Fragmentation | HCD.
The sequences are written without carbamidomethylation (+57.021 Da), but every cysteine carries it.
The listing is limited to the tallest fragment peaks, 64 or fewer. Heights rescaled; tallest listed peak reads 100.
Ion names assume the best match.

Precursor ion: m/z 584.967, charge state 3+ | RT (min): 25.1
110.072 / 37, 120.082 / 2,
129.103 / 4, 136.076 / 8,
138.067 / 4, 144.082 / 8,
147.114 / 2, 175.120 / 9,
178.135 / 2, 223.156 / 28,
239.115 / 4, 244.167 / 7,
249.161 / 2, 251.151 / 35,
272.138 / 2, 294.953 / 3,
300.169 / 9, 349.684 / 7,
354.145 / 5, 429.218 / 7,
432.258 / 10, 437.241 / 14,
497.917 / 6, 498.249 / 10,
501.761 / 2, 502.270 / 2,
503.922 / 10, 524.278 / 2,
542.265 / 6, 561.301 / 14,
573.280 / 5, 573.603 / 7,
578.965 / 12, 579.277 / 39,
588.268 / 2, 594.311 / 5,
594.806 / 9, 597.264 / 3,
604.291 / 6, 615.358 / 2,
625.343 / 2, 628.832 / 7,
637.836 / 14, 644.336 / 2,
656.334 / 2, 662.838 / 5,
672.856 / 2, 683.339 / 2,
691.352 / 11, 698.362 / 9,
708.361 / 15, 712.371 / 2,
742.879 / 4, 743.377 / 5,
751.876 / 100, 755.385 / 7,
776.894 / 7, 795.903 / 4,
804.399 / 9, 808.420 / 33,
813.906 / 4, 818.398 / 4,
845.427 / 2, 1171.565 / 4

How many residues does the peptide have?
The peptide has 16 residues.

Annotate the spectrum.
immonium H (110.072) | y1 (175.120) | a2 (223.156) | b2 (251.151) | y2-NH3 (272.138) | y7^2 (437.241) | y8^2 (501.761) | prec-H2O^3 (578.965) | y5 (604.291) | y11^2 (644.336) | y13^2 (708.361) | y14-H2O^2 (742.879) | y14-H2O^2 M+1 (743.377) | y14^2 (751.876) | y15^2 (808.420) | y10-NH3 (1171.565)

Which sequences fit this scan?
HLSGAVGEEIRPSMNR (99%)

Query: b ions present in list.
b2.

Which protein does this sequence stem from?
GRB2-related adapter protein 2 (GRAP2, O75791), residues 169 to 184.